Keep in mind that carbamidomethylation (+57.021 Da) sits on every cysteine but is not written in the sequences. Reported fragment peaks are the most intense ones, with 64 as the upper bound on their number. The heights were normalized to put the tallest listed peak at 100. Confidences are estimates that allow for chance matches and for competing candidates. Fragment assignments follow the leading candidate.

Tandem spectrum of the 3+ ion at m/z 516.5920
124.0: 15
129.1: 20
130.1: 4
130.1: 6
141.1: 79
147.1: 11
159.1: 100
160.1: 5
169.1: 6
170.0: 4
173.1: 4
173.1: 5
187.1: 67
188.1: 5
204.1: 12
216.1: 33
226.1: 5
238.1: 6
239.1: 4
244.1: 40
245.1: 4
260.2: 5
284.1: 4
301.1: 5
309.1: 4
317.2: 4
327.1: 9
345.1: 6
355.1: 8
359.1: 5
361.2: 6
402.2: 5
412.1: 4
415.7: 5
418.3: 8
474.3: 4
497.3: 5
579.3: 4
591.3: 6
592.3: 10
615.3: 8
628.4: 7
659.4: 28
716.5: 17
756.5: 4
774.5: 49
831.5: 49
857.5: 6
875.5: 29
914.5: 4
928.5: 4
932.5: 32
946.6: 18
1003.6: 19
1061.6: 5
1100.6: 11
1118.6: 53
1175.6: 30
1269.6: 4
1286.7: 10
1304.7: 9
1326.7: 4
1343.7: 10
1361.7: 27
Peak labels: -
Potential peptides: no peptide assigned

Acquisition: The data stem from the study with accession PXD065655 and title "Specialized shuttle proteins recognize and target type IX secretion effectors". Sample from Flavobacterium johnsoniae. Sample details: strain: CJ1827 (streptomycin-resistant derivative of ATCC 17061); material: cell lysate; medium: Casitone Yeast Extract (CYE); extract: anti-GFP co-immunoprecipitation after DSSO cross-linking. Proteolysis: trypsin. Instrument of acquisition: Q Exactive Plus. Fragments were measured at unit resolution, so match them within 0.5 m/z.